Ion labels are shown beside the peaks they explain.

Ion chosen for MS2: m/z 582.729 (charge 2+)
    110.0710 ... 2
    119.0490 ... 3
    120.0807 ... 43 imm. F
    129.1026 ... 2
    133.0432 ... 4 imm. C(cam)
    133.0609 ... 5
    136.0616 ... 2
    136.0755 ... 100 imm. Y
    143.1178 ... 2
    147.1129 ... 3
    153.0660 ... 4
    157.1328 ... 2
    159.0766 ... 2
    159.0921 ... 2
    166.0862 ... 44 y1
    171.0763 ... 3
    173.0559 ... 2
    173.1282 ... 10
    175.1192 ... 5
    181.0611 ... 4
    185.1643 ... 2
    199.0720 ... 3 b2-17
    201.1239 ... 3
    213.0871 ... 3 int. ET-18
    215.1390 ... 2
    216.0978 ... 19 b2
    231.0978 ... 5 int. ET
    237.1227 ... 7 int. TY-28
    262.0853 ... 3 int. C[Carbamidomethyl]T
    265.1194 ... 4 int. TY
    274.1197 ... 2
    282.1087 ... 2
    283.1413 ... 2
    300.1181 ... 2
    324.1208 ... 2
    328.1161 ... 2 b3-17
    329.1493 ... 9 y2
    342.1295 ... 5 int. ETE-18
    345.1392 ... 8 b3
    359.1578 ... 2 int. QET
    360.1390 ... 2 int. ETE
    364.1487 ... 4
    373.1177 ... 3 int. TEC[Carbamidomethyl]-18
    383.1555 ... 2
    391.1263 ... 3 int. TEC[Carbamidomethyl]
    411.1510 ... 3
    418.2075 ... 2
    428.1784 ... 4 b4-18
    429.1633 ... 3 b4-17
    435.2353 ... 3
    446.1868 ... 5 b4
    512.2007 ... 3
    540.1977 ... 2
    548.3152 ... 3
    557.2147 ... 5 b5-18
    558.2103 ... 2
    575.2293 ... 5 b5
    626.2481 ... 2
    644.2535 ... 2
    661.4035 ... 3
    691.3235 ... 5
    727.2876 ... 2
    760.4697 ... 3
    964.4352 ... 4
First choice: SQETEC[Carbamidomethyl]TYF (confidence 99%)
PTMs: carbamidomethylation on C6 | Calculated monoisotopic mass: 1163.4441 Da | Species: Homo sapiens | Precursor neutral mass: 1163.443 Da | Cleavage: one end was not made by the enzyme | Order not fixed by the main ion series: S1-Q2, C6-T7

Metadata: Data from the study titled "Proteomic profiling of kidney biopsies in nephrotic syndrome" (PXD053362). The sample was prepared from Homo sapiens. Experimental condition: material: laser-microdissected kidney biopsy tissue (FFPE); clinical group: idiopathic nephrotic syndrome. For digestion, trypsin was used. Fragment spectra were generated by HCD and measured on Orbitrap Exploris 480.